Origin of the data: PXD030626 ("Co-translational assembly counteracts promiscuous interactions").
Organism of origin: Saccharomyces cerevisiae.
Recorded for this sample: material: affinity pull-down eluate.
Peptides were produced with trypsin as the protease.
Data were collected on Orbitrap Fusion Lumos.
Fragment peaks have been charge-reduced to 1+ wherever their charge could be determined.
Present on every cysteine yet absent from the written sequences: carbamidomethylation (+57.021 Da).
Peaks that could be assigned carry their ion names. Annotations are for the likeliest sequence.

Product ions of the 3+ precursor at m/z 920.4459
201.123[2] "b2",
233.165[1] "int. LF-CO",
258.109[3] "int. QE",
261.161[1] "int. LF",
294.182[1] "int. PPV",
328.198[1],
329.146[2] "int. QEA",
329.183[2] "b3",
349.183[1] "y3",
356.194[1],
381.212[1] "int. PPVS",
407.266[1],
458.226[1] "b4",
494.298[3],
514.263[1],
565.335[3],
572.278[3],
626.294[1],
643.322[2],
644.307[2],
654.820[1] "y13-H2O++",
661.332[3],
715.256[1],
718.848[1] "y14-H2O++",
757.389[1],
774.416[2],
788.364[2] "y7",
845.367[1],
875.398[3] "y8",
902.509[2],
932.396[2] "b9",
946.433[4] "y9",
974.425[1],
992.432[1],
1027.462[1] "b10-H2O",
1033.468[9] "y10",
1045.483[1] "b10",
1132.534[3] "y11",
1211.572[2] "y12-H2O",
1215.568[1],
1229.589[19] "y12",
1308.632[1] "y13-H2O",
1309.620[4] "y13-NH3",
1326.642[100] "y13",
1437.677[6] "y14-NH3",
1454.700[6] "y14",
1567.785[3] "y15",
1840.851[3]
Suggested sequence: TVQEASSNDLFLQPPVSASNTSHSSR (99%)
Mods: none | Chemical formula: C115H183N35O44 | Intensity explained: 84% | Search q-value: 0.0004 | Protein: Protein MLF3 (MLF3, P32047) | Residues: 20-45 | Taxon: Saccharomyces cerevisiae | Precursor neutral mass: 2758.316 Da